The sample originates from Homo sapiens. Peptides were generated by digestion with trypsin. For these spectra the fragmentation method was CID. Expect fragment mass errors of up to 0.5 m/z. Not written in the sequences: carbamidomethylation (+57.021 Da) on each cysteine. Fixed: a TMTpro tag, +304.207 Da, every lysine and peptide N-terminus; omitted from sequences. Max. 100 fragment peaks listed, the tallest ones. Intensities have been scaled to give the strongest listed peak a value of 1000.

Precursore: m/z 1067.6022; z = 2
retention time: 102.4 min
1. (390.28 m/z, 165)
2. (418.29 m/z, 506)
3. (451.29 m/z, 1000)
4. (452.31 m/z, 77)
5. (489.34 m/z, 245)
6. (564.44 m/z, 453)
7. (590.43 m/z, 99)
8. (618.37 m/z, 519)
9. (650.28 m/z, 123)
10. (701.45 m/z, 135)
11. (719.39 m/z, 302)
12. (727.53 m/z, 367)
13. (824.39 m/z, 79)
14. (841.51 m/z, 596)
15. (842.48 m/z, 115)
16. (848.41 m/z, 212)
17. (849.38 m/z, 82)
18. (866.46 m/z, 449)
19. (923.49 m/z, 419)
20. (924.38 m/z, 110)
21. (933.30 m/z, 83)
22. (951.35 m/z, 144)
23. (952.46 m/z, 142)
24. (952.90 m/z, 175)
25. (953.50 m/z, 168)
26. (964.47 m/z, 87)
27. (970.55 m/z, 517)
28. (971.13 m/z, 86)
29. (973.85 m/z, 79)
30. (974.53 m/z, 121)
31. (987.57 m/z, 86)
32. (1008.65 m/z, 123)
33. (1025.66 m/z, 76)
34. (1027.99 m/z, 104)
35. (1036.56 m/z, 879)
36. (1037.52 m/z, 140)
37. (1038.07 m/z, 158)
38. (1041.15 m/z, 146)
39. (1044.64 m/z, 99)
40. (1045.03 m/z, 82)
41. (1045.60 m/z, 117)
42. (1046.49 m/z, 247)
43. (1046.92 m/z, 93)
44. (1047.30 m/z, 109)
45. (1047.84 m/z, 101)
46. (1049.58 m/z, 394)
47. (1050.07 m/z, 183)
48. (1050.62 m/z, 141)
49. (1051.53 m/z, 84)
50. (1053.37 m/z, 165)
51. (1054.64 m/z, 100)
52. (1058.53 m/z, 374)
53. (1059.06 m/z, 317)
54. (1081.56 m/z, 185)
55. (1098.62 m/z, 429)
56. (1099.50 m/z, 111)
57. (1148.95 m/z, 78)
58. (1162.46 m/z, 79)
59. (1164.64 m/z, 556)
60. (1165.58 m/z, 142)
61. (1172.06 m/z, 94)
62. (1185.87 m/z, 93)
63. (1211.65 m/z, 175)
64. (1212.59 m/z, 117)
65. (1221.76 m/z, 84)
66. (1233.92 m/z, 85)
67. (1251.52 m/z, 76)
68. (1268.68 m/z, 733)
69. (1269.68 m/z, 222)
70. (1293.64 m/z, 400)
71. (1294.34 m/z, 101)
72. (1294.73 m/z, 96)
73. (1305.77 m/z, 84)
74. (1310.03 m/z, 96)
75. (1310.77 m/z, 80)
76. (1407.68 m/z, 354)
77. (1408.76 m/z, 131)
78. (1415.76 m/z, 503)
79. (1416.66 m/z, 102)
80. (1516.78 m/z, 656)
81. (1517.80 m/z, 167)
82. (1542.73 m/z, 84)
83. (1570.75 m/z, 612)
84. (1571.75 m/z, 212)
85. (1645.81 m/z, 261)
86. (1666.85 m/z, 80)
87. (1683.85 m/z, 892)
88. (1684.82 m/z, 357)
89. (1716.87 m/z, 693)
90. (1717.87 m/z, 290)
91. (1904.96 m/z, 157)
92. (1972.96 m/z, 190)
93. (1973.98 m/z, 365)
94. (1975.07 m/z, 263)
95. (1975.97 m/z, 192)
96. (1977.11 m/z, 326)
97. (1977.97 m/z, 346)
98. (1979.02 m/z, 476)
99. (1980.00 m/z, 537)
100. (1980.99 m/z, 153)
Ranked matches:
- IAETFGLQENYIK | very strong, 99%
Molecular formula: C86[13C]14H158N18[15N]4O28
Theoretical neutral mass: 2133.1967 Da
Precursor mass error: -3.2 ppm
Share of listed intensity explained: 67%
Backbone bonds with an ion: 12 of 12
Organism: Homo sapiens
Neutral mass: 2133.190 Da
Peak identities: a1 390.28 | b1 418.29 | y1 451.29 | y1 M+1 452.31 | b2 489.34 | y2 564.44 | a3 590.43 | b3 618.37 | b4-H2O 701.45 | b4 719.39 | y3 727.53 | y4-NH3 824.39 | y4 841.51 | y4 M+1 842.48 | b5-H2O 848.41 | b5-H2O M+1 849.38 | b5 866.46 | b6 923.49 | b6 M+1 924.38 | y5-NH3 953.50 | y5 970.55 | b7 1036.56 | b7 M+1 1037.52 | parent-H2O++ 1058.53 | y6-NH3 1081.56 | y6 1098.62 | y6 M+1 1099.50 | b8 1164.64 | b8 M+1 1165.58 | y7 1211.65 | y7 M+1 1212.59 | y8-NH3 1251.52 | y8 1268.68 | y8 M+1 1269.68 | b9 1293.64 | b10 1407.68 | b10 M+1 1408.76 | y9 1415.76 | y9 M+1 1416.66 | y10 1516.78 | y10 M+1 1517.80 | b11 1570.75 | b11 M+1 1571.75 | y11 1645.81 | b12-NH3 1666.85 | b12 1683.85 | b12 M+1 1684.82 | y12 1716.87 | y12 M+1 1717.87